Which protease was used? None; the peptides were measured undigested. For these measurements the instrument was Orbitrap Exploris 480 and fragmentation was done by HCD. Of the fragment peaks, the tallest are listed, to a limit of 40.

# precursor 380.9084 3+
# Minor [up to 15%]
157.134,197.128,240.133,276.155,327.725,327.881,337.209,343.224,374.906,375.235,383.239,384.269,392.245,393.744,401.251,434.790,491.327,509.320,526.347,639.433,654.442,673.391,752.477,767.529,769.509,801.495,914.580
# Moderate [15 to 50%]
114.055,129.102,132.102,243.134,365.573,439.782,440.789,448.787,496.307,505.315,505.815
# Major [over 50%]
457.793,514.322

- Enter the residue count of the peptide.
  Residue count: 9.

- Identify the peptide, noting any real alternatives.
  1) [Acetyl]-ALKRIQKEL (prob. 0.99)

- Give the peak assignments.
  114.06 b1 | 132.10 y1 | 243.13 y2-H2O | 343.22 y8 3+ | 374.91 parent-H2O 3+ | 375.24 parent-NH3 3+ | 393.74 y6 2+ | 440.79 b7 2+ | 448.79 y7-H2O 2+ | 457.79 y7 2+ | 496.31 b8-H2O 2+ | 505.32 b8 2+ | 505.82 b8 2+ M+1 | 526.35 KRIQ internal | 752.48 b6 | 914.58 y7